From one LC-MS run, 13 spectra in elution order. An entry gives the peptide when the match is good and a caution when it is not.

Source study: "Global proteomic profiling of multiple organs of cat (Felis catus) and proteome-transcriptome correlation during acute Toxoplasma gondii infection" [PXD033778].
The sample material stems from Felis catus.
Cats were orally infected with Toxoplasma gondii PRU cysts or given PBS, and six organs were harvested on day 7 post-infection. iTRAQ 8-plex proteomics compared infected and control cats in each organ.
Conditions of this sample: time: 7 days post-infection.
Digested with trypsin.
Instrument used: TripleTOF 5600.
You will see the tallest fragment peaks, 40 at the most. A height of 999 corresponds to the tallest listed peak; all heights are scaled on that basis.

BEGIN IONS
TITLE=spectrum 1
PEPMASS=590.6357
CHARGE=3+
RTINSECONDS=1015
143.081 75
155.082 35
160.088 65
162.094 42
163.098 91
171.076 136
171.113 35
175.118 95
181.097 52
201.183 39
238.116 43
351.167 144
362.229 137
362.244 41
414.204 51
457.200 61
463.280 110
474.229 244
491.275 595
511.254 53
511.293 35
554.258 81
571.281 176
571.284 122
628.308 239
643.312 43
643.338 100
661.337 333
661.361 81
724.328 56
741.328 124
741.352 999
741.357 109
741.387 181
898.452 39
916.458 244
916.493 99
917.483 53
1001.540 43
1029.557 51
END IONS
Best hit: unidentified

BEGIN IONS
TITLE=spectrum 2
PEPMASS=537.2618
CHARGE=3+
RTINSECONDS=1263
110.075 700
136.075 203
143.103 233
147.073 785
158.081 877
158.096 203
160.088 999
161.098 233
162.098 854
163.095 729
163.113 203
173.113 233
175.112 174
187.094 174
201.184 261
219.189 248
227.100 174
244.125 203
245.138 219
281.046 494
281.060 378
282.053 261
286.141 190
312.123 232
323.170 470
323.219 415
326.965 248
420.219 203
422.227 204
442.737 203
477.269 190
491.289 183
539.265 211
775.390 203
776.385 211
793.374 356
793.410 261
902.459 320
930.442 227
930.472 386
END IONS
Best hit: none found

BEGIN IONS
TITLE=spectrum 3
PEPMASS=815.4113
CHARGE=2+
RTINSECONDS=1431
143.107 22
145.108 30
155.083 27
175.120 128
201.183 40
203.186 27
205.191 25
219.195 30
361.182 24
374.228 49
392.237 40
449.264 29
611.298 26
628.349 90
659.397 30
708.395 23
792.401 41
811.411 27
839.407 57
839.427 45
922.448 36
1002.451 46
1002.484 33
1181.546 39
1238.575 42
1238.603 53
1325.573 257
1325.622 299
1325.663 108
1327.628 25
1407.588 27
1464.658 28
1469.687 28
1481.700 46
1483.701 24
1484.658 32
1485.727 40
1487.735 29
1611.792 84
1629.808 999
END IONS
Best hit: not identified

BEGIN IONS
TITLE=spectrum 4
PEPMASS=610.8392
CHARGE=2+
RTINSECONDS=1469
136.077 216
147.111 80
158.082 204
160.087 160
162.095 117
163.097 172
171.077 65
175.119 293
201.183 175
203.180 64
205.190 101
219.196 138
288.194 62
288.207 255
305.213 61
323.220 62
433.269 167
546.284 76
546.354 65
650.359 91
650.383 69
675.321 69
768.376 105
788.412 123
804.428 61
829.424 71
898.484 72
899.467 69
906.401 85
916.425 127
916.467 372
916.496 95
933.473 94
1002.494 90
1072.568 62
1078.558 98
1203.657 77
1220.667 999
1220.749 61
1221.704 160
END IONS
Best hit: no reliable match

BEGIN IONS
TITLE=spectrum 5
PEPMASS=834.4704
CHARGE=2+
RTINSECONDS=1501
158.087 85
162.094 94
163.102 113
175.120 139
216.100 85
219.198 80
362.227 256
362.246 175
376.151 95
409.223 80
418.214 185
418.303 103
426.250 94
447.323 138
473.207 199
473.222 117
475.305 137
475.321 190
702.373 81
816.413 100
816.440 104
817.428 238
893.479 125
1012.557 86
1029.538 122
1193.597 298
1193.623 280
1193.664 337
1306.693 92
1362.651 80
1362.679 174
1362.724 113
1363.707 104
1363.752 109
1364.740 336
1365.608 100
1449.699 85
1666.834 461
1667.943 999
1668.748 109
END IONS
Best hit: no confident match

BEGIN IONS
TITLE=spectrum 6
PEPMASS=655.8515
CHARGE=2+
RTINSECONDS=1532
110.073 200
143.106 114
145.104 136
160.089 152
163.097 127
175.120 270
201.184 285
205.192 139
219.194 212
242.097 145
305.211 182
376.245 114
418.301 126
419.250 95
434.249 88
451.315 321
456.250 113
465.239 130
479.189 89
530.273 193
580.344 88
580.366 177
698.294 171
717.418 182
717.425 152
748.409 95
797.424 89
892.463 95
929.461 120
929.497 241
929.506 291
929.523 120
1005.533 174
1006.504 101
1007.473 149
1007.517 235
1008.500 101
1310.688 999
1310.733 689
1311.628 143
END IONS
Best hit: [iTRAQ8plex]-EEIFAQNR [0.50]
Peak identities:
y1: 175.120
whole tag: 305.211
b6-NH3: 1005.533
y6: 748.409
b1: 434.249

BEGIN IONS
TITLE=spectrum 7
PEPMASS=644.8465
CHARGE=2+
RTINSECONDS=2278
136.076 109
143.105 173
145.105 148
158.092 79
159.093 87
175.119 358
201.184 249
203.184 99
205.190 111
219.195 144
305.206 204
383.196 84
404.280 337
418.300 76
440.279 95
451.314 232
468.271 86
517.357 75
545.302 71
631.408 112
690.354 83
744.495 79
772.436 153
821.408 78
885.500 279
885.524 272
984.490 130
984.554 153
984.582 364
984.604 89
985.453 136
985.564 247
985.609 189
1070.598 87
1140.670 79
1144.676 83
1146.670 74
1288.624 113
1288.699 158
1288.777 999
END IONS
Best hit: none found

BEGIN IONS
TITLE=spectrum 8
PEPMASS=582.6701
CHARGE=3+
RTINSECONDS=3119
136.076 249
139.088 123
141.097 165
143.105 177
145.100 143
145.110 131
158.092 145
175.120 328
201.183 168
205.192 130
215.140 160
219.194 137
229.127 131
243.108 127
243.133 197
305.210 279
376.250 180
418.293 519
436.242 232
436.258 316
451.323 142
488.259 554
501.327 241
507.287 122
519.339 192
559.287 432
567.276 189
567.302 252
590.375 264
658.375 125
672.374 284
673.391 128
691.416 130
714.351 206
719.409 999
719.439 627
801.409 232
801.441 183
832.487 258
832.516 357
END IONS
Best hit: not identified

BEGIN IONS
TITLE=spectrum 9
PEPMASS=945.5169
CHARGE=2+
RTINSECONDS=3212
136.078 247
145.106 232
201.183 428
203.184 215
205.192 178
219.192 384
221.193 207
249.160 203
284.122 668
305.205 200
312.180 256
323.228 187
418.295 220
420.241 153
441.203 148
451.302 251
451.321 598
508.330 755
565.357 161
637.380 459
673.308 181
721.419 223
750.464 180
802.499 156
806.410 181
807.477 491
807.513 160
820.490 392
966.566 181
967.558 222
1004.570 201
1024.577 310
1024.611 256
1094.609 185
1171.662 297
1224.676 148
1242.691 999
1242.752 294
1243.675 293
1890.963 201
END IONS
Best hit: none found

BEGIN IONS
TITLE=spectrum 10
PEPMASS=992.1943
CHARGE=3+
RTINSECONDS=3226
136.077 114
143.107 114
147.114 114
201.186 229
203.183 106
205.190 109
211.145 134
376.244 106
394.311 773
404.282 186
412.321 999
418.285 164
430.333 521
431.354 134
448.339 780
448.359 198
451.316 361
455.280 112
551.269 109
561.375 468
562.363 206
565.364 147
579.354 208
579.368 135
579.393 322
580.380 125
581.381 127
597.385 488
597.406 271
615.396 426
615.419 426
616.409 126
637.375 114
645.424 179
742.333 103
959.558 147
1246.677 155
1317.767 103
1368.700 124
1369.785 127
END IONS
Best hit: none found

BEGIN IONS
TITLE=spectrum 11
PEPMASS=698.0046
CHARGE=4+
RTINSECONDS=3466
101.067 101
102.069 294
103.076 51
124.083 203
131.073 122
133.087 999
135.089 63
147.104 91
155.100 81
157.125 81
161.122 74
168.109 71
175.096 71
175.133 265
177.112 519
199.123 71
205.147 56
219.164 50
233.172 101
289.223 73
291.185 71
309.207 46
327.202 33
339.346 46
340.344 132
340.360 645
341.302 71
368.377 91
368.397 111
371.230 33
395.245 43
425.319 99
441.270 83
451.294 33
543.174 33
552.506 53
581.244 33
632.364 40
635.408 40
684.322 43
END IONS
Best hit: not identified

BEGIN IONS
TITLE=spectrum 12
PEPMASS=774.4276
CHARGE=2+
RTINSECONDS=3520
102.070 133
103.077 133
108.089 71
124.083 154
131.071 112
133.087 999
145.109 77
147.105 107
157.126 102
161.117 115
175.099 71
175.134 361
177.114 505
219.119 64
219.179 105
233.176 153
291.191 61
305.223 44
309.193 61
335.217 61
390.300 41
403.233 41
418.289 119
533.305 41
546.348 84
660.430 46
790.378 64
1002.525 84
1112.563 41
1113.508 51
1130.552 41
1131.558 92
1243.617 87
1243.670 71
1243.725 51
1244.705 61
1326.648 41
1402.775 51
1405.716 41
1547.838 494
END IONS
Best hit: unidentified

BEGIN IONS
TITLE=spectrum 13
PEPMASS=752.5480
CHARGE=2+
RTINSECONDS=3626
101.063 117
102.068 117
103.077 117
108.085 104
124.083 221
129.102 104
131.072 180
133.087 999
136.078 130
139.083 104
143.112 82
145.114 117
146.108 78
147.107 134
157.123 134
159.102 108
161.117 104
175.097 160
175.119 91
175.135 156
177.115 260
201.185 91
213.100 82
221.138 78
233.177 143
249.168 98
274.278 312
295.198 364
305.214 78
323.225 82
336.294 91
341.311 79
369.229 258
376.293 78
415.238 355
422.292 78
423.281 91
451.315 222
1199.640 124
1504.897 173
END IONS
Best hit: no reliable match